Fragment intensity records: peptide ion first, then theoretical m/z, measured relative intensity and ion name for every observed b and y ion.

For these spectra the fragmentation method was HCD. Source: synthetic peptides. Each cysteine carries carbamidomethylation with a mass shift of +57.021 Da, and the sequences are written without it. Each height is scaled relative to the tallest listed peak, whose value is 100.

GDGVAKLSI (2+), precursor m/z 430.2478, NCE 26
728.394, 10 "b(8)"
687.440, 23 "y(7)"
641.362, 6 "b(7)"
630.419, 6 "y(6)"
531.350, 100 "y(5)"
460.313, 12 "y(4)"
401.737, 1 "y(8)++"
400.183, 2 "b(5)"
364.701, 2 "b(8)++"
332.218, 5 "y(3)"
329.146, 6 "b(4)"
315.713, 2 "y(6)++"
230.077, 15 "b(3)"
219.134, 12 "y(2)"
173.056, 22 "b(2)"
132.102, 13 "y(1)"

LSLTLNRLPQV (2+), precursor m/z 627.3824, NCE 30
1140.674, 12 "y(10)"
1136.679, 2 "b(10)"
1053.641, 18 "y(9)"
940.557, 64 "y(8)"
911.567, 58 "b(8)"
839.510, 48 "y(7)"
798.483, 33 "b(7)"
726.426, 53 "y(6)"
612.383, 12 "y(5)"
568.843, 5 "b(10)++"
528.339, 2 "b(5)"
527.324, 4 "y(9)++"
504.814, 4 "b(9)++"
470.782, 3 "y(8)++"
456.282, 11 "y(4)"
420.259, 2 "y(7)++"
415.255, 16 "b(4)"
399.745, 5 "b(7)++"
343.198, 100 "y(3)"
314.207, 4 "b(3)"
246.145, 7 "y(2)"
201.123, 32 "b(2)"
118.086, 2 "y(1)"

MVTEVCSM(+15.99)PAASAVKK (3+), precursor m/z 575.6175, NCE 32
1264.639, 4 "y(12)"
1165.570, 14 "y(11)"
1005.540, 15 "y(10)"
918.508, 6 "y(9)"
807.338, 4 "b(7)"
771.472, 100 "y(8)"
747.868, 44 "y(14)++"
697.344, 8 "y(13)++"
674.420, 8 "y(7)"
632.823, 34 "y(12)++"
603.382, 22 "y(6)"
583.289, 24 "y(11)++"
560.275, 10 "b(5)"
532.345, 12 "y(5)"
503.273, 3 "y(10)++"
461.206, 13 "b(4)"
459.758, 2 "y(9)++"
445.313, 5 "y(4)"
386.240, 20 "y(8)++"
374.276, 6 "y(3)"
332.164, 7 "b(3)"
275.208, 19 "y(2)"
231.116, 31 "b(2)"
147.113, 26 "y(1)"

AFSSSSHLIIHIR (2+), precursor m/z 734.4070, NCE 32
1293.695, 6 "b(12)"
1249.701, 57 "y(11)"
1180.611, 9 "b(11)"
1162.669, 29 "y(10)"
1075.637, 37 "y(9)"
1043.552, 16 "b(10)"
988.605, 44 "y(8)"
930.468, 29 "b(9)"
901.573, 58 "y(7)"
817.384, 38 "b(8)"
764.514, 85 "y(6)"
704.300, 23 "b(7)"
698.888, 34 "y(12)++"
651.430, 100 "y(5)"
625.354, 90 "y(11)++"
590.809, 3 "b(11)++"
581.838, 35 "y(10)++"
567.241, 2 "b(6)"
538.346, 88 "y(4)"
494.806, 16 "y(8)++"
451.290, 33 "y(7)++"
425.262, 71 "y(3)"
393.177, 3 "b(4)"
306.145, 15 "b(3)"
288.203, 21 "y(2)"
219.113, 46 "b(2)"
175.119, 42 "y(1)"

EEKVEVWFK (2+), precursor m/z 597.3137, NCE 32
1064.578, 2 "y(8)"
1047.515, 6 "b(8)"
935.535, 38 "y(7)"
900.446, 12 "b(7)"
807.440, 100 "y(6)"
714.367, 11 "b(6)"
708.372, 99 "y(5)"
615.298, 10 "b(5)"
579.329, 42 "y(4)"
532.792, 10 "y(8)++"
486.256, 19 "b(4)"
480.261, 56 "y(3)"
387.187, 5 "b(3)"
294.181, 95 "y(2)"
259.092, 10 "b(2)"
147.113, 76 "y(1)"

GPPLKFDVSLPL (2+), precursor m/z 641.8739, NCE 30
1128.666, 1 "y(10)"
1054.593, 29 "b(10)"
941.509, 5 "b(9)"
854.477, 4 "b(8)"
755.409, 2 "b(7)"
640.382, 1 "b(6)"
493.313, 2 "b(5)"
365.218, 2 "b(4)"
342.239, 2 "y(3)"
252.134, 2 "b(3)"
229.155, 100 "y(2)"
155.081, 3 "b(2)"

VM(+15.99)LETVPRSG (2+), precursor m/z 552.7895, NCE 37
1005.503, 2 "y(9)"
942.508, 2 "b(8)"
858.468, 100 "y(8)"
745.384, 49 "y(7)"
616.341, 52 "y(6)"
515.294, 11 "y(5)"
471.758, 1 "b(8)++"
416.225, 34 "y(4)"
360.195, 6 "b(3)"
319.172, 2 "y(3)"
247.111, 31 "b(2)"

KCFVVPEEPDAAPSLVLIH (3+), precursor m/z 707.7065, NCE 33
1343.630, 2 "b(12)"
1272.593, 1 "b(11)"
1201.556, 2 "b(10)"
1132.636, 14 "y(11)"
1035.583, 6 "y(10)"
989.476, 35 "b(8)"
920.556, 10 "y(9)"
860.433, 18 "b(7)"
849.519, 12 "y(8)"
778.482, 80 "y(7)"
744.391, 6 "y(14)++"
731.391, 2 "b(6)"
681.429, 12 "y(6)"
636.800, 2 "b(11)++"
634.338, 100 "b(5)"
601.282, 2 "b(10)++"
594.397, 8 "y(5)"
566.822, 28 "y(11)++"
535.270, 23 "b(4)"
495.242, 2 "b(8)++"
481.313, 12 "y(4)"
436.201, 5 "b(3)"
425.263, 3 "y(8)++"
389.745, 44 "y(7)++"
382.245, 24 "y(3)"
366.199, 2 "b(6)++"
341.218, 1 "y(6)++"
289.133, 6 "b(2)"
269.161, 30 "y(2)"
156.077, 69 "y(1)"

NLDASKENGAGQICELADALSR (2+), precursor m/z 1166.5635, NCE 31
1703.802, 46 "y(16)"
1574.759, 55 "y(15)"
1460.716, 47 "y(14)"
1403.695, 23 "y(13)"
1332.658, 76 "y(12)"
1147.578, 48 "y(10)"
1053.000, 38 "y(20)++"
1034.494, 78 "y(9)"
995.487, 46 "y(19)++"
959.968, 44 "y(18)++"
916.452, 15 "y(17)++"
632.336, 15 "y(6)"
561.299, 18 "y(5)"
446.272, 100 "y(4)"
414.198, 22 "b(4)"
343.161, 12 "b(3)"
262.151, 14 "y(2)"
228.134, 44 "b(2)"
175.119, 19 "y(1)"

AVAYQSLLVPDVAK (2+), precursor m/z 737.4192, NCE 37
1232.688, 2 "y(11)"
1069.625, 3 "y(10)"
941.567, 14 "y(9)"
854.535, 6 "y(8)"
741.451, 12 "y(7)"
628.366, 19 "y(6)"
529.298, 100 "y(5)"
432.245, 3 "y(4)"
405.213, 2 "b(4)"
317.218, 14 "y(3)"
242.150, 29 "b(3)"
218.150, 10 "y(2)"
171.113, 31 "b(2)"
147.113, 4 "y(1)"

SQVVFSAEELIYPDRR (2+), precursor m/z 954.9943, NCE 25
1734.870, 3 "b(15)"
1578.769, 7 "b(14)"
1366.689, 8 "b(12)"
1348.686, 3 "y(11)"
1203.626, 18 "b(11)"
1090.542, 15 "b(10)"
1061.574, 5 "y(8)"
977.457, 10 "b(9)"
848.415, 5 "b(8)"
847.449, 7 "y(14)++"
797.915, 8 "y(13)++"
748.381, 3 "y(12)++"
706.363, 5 "y(5)"
674.846, 3 "y(11)++"
648.335, 3 "b(6)"
561.303, 5 "b(5)"
543.300, 10 "y(4)"
531.291, 3 "y(8)++"
414.235, 5 "b(4)"
331.220, 100 "y(2)"
315.166, 13 "b(3)"
216.098, 10 "b(2)"
175.119, 16 "y(1)"

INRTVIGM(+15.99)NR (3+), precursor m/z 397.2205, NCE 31
806.419, 3 "y(7)"
754.457, 3 "b(7)"
606.303, 35 "y(5)"
584.352, 88 "b(5)"
538.785, 65 "y(9)++"
493.219, 100 "y(4)"
485.283, 44 "b(4)"
481.764, 8 "y(8)++"
436.197, 9 "y(3)"
384.235, 13 "b(3)"
303.655, 3 "y(5)++"
289.162, 10 "y(2)"
243.145, 8 "b(4)++"
192.621, 3 "b(3)++"
175.119, 10 "y(1)"